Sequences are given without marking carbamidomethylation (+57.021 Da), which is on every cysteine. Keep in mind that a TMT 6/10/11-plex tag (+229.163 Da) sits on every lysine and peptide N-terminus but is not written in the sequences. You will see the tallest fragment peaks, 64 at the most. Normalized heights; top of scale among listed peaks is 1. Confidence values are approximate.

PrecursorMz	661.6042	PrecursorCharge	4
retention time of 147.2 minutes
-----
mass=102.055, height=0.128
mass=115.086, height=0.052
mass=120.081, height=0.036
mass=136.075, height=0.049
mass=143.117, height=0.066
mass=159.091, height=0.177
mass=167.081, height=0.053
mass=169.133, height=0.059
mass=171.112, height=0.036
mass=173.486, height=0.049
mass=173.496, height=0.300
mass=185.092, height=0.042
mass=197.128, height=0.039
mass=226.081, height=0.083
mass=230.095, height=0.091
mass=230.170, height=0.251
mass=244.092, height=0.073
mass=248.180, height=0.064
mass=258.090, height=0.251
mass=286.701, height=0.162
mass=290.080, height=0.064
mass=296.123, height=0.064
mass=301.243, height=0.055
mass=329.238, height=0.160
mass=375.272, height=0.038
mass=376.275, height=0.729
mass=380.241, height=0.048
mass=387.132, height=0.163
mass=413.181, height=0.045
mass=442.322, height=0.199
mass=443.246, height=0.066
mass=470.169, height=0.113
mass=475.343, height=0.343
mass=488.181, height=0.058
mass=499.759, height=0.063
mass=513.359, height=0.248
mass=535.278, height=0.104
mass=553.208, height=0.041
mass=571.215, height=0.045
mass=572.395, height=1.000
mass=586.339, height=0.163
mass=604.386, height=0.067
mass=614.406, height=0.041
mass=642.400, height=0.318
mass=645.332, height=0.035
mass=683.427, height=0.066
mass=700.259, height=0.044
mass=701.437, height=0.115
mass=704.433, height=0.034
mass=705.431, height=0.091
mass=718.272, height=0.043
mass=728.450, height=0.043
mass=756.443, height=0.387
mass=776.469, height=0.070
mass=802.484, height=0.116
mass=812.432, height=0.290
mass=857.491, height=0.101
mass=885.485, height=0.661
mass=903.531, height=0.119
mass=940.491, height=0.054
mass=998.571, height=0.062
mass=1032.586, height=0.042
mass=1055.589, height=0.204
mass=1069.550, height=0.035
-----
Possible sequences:
  VLAENEIGIGEPCETTEPVK, near certain, 99%
Modified residues: only the fixed ones
Formula: C109[13C]8H193N25[15N]2O39S
Bonds covered: 15 of 19
Neutral mass: 2642.388 Da
Ions assigned:
-----
mass=102.055, height=0.128 "imm. E"
mass=115.086, height=0.052 "n/a"
mass=120.081, height=0.036 "n/a"
mass=136.075, height=0.049 "n/a"
mass=143.117, height=0.066 "int. IG-CO"
mass=159.091, height=0.177 "n/a"
mass=167.081, height=0.053 "n/a"
mass=169.133, height=0.059 "int. PV-CO"
mass=171.112, height=0.036 "int. IG"
mass=173.486, height=0.049 "n/a"
mass=173.496, height=0.300 "n/a"
mass=185.092, height=0.042 "n/a"
mass=197.128, height=0.039 "int. PV"
mass=226.081, height=0.083 "int. EN-H2O"
mass=230.095, height=0.091 "int. PC-CO"
mass=230.170, height=0.251 "whole tag"
mass=244.092, height=0.073 "int. EN"
mass=248.180, height=0.064 "n/a"
mass=258.090, height=0.251 "int. PC"
mass=286.701, height=0.162 "y3++"
mass=290.080, height=0.064 "int. CE"
mass=296.123, height=0.064 "n/a"
mass=301.243, height=0.055 "a1+"
mass=329.238, height=0.160 "b1+"
mass=375.272, height=0.038 "n/a"
mass=376.275, height=0.729 "y1+"
mass=380.241, height=0.048 "n/a"
mass=387.132, height=0.163 "int. EPC"
mass=413.181, height=0.045 "n/a"
mass=442.322, height=0.199 "b2+"
mass=443.246, height=0.066 "n/a"
mass=470.169, height=0.113 "n/a"
mass=475.343, height=0.343 "y2+"
mass=488.181, height=0.058 "int. PCET"
mass=499.759, height=0.063 "n/a"
mass=513.359, height=0.248 "b3+"
mass=535.278, height=0.104 "n/a"
mass=553.208, height=0.041 "n/a"
mass=571.215, height=0.045 "n/a"
mass=572.395, height=1.000 "y3+"
mass=586.339, height=0.163 "n/a"
mass=604.386, height=0.067 "n/a"
mass=614.406, height=0.041 "a4+"
mass=642.400, height=0.318 "b4+"
mass=645.332, height=0.035 "y9++"
mass=683.427, height=0.066 "y4-H2O+"
mass=700.259, height=0.044 "n/a"
mass=701.437, height=0.115 "y4+"
mass=704.433, height=0.034 "n/a"
mass=705.431, height=0.091 "n/a"
mass=718.272, height=0.043 "int. PCETTE"
mass=728.450, height=0.043 "a5+"
mass=756.443, height=0.387 "b5+"
mass=776.469, height=0.070 "n/a"
mass=802.484, height=0.116 "y5+"
mass=812.432, height=0.290 "n/a"
mass=857.491, height=0.101 "a6+"
mass=885.485, height=0.661 "b6+"
mass=903.531, height=0.119 "y6+"
mass=940.491, height=0.054 "n/a"
mass=998.571, height=0.062 "b7+"
mass=1032.586, height=0.042 "n/a"
mass=1055.589, height=0.204 "b8+"
mass=1069.550, height=0.035 "n/a"
-----

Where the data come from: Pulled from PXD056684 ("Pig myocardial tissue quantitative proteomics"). Species: Sus scrofa domesticus. Proteins were subjected to digestion with trypsin. Acquisition: HCD on Orbitrap Fusion.